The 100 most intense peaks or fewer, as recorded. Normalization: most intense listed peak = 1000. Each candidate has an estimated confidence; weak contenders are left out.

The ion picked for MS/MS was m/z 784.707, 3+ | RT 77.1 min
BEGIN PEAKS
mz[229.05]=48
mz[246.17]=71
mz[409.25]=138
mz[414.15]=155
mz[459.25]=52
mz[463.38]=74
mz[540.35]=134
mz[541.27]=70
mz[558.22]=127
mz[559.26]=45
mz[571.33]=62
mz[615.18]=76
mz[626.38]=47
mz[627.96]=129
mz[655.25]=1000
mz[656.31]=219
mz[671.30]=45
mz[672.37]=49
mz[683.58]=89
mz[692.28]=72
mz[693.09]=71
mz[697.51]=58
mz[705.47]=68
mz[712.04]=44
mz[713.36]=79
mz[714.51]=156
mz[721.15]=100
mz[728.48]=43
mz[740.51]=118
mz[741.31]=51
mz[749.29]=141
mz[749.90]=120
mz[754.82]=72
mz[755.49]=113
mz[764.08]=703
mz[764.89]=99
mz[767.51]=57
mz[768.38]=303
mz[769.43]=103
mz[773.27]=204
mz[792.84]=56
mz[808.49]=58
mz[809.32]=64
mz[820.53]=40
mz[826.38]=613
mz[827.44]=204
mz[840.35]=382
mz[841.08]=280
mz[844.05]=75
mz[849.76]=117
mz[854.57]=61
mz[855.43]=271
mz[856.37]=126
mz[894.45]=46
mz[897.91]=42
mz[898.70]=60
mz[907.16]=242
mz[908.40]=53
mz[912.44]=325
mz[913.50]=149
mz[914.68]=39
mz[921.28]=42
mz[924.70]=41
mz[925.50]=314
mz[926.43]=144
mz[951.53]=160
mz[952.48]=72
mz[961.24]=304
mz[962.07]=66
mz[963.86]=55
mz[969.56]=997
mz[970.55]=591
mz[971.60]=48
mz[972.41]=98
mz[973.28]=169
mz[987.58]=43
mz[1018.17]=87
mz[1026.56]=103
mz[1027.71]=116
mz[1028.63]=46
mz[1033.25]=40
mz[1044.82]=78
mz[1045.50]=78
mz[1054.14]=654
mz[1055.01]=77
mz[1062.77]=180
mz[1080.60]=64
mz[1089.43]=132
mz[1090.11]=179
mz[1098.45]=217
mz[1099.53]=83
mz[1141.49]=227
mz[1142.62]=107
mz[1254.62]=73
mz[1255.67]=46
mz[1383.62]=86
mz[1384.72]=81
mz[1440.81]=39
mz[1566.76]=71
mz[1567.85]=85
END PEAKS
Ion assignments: 246.17 y2 +AR | 409.25 y3 +Y | 540.35 y4 +M | 655.25 y5 +D | 768.38 y6 +I | 855.43 y7 +S | 912.44 y8 +G | 969.56 y9 +G | 1098.45 y10 +E | 714.51 y13++ +TDL | 764.08 y14++ +V | 820.53 y15++ +I | 1062.77 y20++ | 414.15 b4 | 626.38 b6 +PD | 713.36 b7 +S | 826.38 b8 +I | 925.50 b9 +V | 1026.56 b10 +T | 1141.49 b11 +D | 571.33 b11++ | 1254.62 b12 +L | 627.96 b12++ | 1383.62 b13 +E | 692.28 b13++ | 1440.81 b14 +G | 721.15 b14++ | 749.29 b15++ +G | 792.84 b16++ +S | 849.76 b17++ +I | 907.16 b18++ +D | 972.41 b19++ +M | 1054.14 b20++ +Y | 1089.43 b21++ +A | 894.45 y8-H2O | 951.53 y9-H2O | 754.82 y14-H2O++ | 1018.17 y19-H2O++ | 809.32 b8-NH3 | 683.58 b13-H2O++ | 740.51 b15-H2O++ | 1566.76 b16-H2O | 840.35 b17-H2O++ | 897.91 b18-H2O++ | 656.31 y5 M+1 | 769.43 y6 M+1 | 827.44 b8 M+1 | 856.37 y7 M+1 | 913.50 y8 M+1 | 926.43 b9 M+1 | 970.55 y9 M+1 | 1099.53 y10 M+1 | 1142.62 b11 M+1 | 1255.67 b12 M+1 | 1384.72 b13 M+1
Possible peptides: {"VEANPDSIVTDLEGGSIDMYAR": "99%"}
Modifications: none
Intensity explained: 75%
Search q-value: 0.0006
Organism: Butyrivibrio fibrisolvens
Stretches of unproven order: V1-E2, A3-N4, P5-D6

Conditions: Synthetic consortia of gut-derived bacteria were grown as single cultures, pairwise cultures and four-member communities in YCFA medium with wheat straw fiber or fructose as the carbon source. Proteomes of cell pellets and supernatants were profiled to test how community partners, versus carbon source, shape each species' protein abundance and functional overlap. Experimental condition: medium: YCFA medium. Peptides were generated by digestion with trypsin. MS/MS fragmentation: CID. Fragment masses are of low resolution, good to about 0.5 m/z.